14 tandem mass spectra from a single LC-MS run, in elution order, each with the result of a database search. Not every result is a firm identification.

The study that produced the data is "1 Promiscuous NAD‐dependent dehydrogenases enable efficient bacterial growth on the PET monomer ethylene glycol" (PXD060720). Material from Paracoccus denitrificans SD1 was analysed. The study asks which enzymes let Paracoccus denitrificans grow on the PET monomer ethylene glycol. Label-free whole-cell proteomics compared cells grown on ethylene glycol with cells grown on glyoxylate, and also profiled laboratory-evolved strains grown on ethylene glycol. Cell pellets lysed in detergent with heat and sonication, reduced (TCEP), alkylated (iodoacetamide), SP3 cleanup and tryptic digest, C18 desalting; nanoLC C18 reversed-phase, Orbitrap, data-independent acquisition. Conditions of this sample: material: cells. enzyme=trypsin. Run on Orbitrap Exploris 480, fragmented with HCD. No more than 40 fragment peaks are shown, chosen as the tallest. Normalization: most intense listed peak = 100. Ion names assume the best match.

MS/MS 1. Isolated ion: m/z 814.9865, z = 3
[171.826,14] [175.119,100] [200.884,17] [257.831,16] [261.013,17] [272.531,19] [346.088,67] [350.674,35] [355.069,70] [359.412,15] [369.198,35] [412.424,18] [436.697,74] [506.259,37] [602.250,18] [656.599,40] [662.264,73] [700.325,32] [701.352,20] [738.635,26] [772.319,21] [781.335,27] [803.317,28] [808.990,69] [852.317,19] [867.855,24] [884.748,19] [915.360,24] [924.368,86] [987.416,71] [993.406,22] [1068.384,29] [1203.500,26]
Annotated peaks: nothing assigned
Top hit: not identified

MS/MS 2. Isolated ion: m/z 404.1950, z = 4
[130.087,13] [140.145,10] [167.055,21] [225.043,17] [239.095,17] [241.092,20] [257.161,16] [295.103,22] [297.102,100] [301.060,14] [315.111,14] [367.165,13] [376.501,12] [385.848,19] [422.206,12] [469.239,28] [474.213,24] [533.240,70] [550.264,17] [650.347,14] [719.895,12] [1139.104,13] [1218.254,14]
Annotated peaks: nothing assigned
Top hit: none found

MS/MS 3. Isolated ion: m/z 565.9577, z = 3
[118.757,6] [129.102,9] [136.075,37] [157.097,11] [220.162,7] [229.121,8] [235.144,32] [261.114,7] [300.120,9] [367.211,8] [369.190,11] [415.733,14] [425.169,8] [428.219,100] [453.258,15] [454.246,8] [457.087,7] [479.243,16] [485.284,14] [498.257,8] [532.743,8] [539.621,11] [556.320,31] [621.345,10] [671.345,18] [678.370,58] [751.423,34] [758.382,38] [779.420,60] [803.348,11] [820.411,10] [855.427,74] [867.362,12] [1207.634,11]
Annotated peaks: nothing assigned
Top hit: unidentified

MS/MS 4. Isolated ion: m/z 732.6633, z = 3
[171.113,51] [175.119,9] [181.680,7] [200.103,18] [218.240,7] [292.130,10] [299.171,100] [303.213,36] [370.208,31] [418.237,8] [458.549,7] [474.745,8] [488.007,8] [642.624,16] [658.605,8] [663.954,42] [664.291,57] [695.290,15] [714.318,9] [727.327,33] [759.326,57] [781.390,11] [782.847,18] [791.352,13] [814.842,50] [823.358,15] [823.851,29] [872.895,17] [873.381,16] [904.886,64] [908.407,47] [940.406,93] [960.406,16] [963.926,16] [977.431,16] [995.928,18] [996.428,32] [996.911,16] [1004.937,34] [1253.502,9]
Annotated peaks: nothing assigned
Top hit: not identified

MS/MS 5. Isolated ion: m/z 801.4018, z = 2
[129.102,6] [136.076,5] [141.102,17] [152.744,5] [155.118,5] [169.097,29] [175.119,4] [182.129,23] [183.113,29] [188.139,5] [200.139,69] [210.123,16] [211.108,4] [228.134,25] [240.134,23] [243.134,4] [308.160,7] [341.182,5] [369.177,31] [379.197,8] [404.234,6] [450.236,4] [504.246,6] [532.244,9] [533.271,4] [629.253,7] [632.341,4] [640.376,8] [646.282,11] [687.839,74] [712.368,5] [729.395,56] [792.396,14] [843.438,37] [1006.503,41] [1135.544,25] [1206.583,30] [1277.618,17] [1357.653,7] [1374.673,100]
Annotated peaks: nothing assigned
Top hit: none found

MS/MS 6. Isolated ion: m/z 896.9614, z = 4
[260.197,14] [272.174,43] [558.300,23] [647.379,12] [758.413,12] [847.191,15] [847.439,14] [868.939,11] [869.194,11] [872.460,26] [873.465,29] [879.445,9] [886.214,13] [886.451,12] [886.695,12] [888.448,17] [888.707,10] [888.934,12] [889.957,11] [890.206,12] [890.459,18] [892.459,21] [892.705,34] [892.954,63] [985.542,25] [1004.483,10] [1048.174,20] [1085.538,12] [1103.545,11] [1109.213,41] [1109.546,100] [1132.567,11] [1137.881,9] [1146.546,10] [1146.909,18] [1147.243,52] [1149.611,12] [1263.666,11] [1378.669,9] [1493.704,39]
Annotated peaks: nothing assigned
Top hit: unidentified

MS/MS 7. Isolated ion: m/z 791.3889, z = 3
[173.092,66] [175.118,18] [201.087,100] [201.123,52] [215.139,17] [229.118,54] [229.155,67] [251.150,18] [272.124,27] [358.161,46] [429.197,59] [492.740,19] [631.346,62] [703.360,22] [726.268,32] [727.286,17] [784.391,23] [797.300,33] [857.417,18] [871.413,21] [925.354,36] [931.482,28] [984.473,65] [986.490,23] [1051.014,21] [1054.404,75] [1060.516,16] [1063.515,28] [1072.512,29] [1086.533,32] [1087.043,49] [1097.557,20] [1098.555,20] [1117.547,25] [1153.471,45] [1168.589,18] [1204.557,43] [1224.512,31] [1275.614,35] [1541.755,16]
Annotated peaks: nothing assigned
Top hit: no peptide assigned

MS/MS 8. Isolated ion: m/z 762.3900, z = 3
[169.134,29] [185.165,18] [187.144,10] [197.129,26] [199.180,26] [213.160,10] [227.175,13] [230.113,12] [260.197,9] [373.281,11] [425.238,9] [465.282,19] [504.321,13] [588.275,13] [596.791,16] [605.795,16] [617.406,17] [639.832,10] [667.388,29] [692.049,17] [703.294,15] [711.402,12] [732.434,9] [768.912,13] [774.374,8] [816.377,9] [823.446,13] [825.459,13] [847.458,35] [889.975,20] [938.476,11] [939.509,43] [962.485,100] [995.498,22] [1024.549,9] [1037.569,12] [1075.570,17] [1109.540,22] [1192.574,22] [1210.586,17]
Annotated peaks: nothing assigned
Top hit: unknown

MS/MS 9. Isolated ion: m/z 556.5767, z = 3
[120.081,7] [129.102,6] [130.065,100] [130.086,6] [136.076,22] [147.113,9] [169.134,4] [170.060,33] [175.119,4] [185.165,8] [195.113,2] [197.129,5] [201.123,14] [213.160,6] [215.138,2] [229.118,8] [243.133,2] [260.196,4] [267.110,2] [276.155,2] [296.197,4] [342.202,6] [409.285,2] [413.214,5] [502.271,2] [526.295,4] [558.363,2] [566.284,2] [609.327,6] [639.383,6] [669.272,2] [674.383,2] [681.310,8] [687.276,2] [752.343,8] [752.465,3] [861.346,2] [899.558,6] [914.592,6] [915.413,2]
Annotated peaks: nothing assigned
Top hit: none found

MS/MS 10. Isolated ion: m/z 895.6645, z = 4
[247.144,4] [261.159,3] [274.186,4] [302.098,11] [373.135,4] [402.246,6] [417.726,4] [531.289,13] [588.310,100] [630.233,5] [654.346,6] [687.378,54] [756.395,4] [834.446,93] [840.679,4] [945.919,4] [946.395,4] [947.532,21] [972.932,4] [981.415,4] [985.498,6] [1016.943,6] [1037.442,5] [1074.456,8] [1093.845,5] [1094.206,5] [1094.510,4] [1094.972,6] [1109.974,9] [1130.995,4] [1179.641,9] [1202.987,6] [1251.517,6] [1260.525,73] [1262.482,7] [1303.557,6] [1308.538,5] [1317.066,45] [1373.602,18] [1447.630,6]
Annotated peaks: nothing assigned
Top hit: unassigned

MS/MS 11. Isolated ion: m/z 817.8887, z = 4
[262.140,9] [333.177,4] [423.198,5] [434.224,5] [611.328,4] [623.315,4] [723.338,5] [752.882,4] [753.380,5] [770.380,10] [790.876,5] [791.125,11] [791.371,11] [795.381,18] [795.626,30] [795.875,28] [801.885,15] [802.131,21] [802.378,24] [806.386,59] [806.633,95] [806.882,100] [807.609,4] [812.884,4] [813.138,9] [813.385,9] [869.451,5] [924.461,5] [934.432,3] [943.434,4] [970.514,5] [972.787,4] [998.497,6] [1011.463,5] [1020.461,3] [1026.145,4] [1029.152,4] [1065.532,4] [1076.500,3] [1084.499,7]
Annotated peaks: nothing assigned
Top hit: unidentified

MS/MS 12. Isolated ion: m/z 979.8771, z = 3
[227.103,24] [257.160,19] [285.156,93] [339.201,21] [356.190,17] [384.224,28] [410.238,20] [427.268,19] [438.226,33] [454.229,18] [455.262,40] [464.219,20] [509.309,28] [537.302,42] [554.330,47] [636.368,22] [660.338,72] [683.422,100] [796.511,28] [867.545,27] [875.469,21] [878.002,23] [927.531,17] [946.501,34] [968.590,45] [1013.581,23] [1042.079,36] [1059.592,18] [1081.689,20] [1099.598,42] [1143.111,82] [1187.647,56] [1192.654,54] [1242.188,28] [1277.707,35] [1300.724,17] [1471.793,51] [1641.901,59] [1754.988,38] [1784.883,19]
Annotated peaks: nothing assigned
Top hit: not identified
Seems to contain ions of: GNLVAVVSNGTAVLGLGNIGALASKPVMEGK [z=3] - 285.156 -> b3 | 384.224 -> b4 | 455.262 -> b5 | 464.219 -> y4 | 554.330 -> b6 | 660.338 -> y6 | 875.469 -> y8 | 946.501 -> y9 | 1059.592 -> y10 | 1187.647 -> y12 | 1300.724 -> y13 | 1471.793 -> y15 | 1641.901 -> y17 | 1754.988 -> y18

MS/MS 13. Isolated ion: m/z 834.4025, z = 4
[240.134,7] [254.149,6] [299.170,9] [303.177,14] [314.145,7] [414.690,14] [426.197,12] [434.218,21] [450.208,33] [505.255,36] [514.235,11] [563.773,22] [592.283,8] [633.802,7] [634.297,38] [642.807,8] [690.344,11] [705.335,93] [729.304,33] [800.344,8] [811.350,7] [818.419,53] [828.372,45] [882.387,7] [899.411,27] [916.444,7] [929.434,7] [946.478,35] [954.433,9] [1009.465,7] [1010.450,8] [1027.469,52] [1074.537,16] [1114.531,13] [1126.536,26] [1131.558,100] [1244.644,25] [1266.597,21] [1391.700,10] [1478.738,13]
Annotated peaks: nothing assigned
Top hit: unassigned

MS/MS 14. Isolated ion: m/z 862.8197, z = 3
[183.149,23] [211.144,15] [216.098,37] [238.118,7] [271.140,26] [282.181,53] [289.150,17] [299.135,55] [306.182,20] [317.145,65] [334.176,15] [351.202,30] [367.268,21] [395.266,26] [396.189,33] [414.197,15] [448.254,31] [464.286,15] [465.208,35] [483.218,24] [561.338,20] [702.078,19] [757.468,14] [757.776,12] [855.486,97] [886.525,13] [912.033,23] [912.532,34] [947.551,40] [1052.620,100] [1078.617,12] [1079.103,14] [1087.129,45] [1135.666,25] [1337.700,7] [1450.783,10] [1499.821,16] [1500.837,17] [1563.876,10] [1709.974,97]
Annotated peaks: nothing assigned
Top hit: not identified